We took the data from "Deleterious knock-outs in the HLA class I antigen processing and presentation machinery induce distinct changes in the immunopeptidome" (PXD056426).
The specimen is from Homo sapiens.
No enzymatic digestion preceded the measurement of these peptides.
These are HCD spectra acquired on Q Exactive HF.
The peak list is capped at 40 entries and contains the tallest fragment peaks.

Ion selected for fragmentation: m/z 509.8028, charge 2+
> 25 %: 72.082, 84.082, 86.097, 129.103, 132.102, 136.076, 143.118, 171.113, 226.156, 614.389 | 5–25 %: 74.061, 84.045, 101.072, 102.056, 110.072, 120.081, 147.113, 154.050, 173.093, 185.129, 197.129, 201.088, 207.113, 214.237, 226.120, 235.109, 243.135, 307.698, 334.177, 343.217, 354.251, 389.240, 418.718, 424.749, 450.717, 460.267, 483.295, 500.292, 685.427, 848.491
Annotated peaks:
ion	m/z
y1+	132.10
y3+	389.24
y5+	614.39
y5++	307.70
y6+	685.43
y6++	343.22
y7+	848.49
y7++	424.75
y8++	460.27
b2+	171.11
b3+	334.18
y2-H2O+	243.14
a2+	143.12
int(AY-CO)	207.11
int(PK)	226.16
int(AY)	235.11
int(PKK)	354.25
int(PKKE)	483.30
imm. V	72.08
imm. E-H2O	84.05
imm. K-NH3	84.08
imm. L/I	86.10
imm. E	102.06
imm. Y	136.08
Call: VAYAPKKEL (firm)
Mods: none | Precursor error: +5.1 ppm | Intensity explained: 78% | Bonds covered: 6 of 8 | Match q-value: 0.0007 | Species: Homo sapiens | Order not fixed by the main ion series: P5-K6, K7-E8